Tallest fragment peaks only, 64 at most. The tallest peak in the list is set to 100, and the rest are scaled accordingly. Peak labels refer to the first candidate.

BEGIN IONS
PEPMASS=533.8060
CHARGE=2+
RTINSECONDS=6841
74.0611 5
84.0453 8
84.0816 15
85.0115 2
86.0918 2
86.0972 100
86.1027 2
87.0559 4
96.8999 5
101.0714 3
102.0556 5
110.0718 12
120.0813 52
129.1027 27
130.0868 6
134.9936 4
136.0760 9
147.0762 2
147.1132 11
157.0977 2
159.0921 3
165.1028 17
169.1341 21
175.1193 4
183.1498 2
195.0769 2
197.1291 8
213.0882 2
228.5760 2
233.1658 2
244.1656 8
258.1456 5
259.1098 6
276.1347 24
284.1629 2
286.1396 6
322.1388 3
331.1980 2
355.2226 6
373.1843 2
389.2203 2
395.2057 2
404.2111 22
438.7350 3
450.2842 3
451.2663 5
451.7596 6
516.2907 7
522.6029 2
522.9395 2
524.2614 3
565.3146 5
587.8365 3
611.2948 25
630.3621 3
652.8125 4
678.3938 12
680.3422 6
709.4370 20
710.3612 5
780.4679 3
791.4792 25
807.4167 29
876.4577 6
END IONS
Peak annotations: 147.1132: y1+ +K; 450.2842: y3+ +RF; 565.3146: y4+ +D; 678.3938: y5+ +L; 791.4792: y6+ +L; 276.1347: b2+ +FQ; 389.2203: b3+ +L; 129.1027: y1-H2O+; 130.0868: y1-NH3+; 451.2663: y7-H2O++; 451.7596: y7-NH3++; 259.1098: b2-NH3+; 84.0453: immonium Q-NH3; 84.0816: immonium K-NH3; 86.0972: immonium L/I; 101.0714: immonium Q; 120.0813: immonium F
Best candidate: FQLLDRFK
Assignment confidence: 0.99
Precursor mass error: +0.3 ppm
Protein match: Signal recognition particle receptor subunit beta (Srprb, P47758)
Measured neutral mass: 1065.597 Da
Residues whose order the peaks leave open: F1-Q2, R6-F7

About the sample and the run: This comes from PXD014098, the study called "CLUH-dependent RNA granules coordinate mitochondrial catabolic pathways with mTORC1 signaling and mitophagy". organism=Mus musculus. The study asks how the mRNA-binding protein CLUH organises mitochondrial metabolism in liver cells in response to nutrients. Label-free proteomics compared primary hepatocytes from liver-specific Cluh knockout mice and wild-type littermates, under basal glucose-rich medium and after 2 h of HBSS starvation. Experimental condition: material: primary hepatocytes; genotype: liver-specific Cluh knockout. The proteins underwent trypsin digestion. Precursors were fragmented using HCD; instrument: Q Exactive.